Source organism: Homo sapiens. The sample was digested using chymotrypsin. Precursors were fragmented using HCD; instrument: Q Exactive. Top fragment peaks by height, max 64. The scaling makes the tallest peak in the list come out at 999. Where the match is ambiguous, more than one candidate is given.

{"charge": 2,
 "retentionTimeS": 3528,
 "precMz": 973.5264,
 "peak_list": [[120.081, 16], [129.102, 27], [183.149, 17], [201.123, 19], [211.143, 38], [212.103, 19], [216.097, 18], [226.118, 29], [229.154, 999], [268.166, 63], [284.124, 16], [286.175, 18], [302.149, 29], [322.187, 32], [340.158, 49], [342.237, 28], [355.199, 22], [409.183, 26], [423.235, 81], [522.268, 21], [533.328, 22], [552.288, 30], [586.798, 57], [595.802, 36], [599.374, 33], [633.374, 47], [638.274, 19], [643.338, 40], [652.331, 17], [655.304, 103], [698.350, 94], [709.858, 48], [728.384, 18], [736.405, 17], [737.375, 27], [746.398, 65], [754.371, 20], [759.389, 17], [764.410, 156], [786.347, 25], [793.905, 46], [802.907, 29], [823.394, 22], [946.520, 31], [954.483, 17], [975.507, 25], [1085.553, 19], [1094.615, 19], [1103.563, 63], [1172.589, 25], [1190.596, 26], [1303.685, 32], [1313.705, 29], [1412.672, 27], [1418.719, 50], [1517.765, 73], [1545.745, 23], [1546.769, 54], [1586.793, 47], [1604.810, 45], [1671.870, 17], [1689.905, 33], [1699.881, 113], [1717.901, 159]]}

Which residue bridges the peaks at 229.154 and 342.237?
The gap amounts to 113.083; the matching residue is leucine or isoleucine (L/I) at residue mass 113.084.

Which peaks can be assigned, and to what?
{"229.154": "y2", "342.237": "y3", "322.187": "b3", "423.235": "b4", "633.374": "b6", "764.410": "b7", "975.507": "b9", "1103.563": "b10", "552.288": "b10++", "1190.596": "b11", "595.802": "b11++", "1303.685": "b12", "1418.719": "b13", "709.858": "b13++", "1517.765": "b14", "759.389": "b14++", "1604.810": "b15", "802.907": "b15++", "1717.901": "b16", "211.143": "y2-H2O", "746.398": "b7-H2O", "1085.553": "b10-H2O", "1172.589": "b11-H2O", "586.798": "b11-H2O++", "643.338": "b12-H2O++", "1586.793": "b15-H2O", "793.905": "b15-H2O++", "1699.881": "b16-H2O", "1689.905": "a16", "201.123": "int. SI", "212.103": "int. PN", "216.097": "int. QS", "655.304": "int. PNQSID"}

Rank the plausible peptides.
AIHTPLMPNQSIDVSLPL [secure]

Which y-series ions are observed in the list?
y2 and y3.

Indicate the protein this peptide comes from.
AP-2 complex subunit beta (AP2B1, P63010), residues 771 to 788.

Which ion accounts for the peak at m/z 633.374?
At m/z 633.374: b6, corresponding to the first 6 residues (AIHTPL), charge 1+.

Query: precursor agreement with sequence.
The error is +2.0 ppm, given a calculated m/z of 973.5244.